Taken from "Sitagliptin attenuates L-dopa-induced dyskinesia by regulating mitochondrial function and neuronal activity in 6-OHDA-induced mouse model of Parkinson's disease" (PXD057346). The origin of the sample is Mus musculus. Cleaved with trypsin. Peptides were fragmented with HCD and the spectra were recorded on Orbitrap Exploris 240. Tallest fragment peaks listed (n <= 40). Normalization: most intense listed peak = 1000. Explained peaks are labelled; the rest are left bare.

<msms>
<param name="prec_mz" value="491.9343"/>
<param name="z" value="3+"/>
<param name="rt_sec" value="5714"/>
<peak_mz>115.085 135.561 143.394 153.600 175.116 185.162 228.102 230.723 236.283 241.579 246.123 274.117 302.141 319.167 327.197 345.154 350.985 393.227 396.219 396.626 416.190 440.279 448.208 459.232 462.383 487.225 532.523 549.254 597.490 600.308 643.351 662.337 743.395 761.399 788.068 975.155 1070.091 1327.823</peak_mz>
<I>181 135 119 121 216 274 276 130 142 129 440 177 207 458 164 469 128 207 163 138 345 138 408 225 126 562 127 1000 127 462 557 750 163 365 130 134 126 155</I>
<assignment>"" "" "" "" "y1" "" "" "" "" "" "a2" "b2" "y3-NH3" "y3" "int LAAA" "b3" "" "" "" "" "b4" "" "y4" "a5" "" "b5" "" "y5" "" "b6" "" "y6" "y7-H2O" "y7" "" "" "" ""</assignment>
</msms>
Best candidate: C(cam)LAAALIVLTESGR (99%)
Monoisotopic mass: 1472.8021 Da
Precursor error: -14.2 ppm
Intensity explained: 63%
Bond coverage: 11 of 13
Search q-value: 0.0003
From protein: Isoform M1 of Pyruvate kinase PKM (Pkm, P52480-2)
Residues: 423-436
Order not shown by the fragments: C1-L2, S12-G13